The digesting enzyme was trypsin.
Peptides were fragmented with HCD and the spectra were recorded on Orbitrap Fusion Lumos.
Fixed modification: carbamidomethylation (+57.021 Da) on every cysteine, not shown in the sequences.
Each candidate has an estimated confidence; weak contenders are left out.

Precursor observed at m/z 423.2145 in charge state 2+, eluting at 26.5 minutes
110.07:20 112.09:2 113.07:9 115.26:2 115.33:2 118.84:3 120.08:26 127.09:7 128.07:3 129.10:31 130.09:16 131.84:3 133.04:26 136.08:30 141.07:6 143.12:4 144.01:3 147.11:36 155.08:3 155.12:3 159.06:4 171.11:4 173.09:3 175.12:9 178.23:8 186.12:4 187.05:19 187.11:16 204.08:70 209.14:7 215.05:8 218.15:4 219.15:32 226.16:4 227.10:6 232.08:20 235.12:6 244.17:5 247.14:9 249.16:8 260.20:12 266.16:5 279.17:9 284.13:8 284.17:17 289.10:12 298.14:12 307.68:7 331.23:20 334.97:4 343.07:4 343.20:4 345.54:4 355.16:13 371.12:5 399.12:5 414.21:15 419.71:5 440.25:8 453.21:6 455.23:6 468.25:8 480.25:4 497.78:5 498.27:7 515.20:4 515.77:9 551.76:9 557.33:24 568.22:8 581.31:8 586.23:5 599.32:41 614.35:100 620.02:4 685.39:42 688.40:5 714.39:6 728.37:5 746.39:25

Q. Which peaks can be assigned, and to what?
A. y1 at 147.11, y2 at 260.20, y3 at 331.23, y5 at 557.33, y5^2 at 279.17, y6 at 614.35, y6^2 at 307.68, y7 at 685.39, y7^2 at 343.20, b2 at 232.08, b3 at 289.10, b5 at 515.20, b6 at 586.23, y1-18 at 129.10, y1-17 at 130.09, b6-18 at 568.22, a1 at 133.04, a2 at 204.08, parent-18^2 at 414.21, int GP-28 at 127.09, int GP at 155.08, int PE at 227.10, int GPE at 284.13, int PEA at 298.14, int AGPE at 355.16

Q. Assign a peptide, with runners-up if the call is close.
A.
1) CAGPEALK (very high, 99%)

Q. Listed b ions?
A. b2, b3, b5 and b6.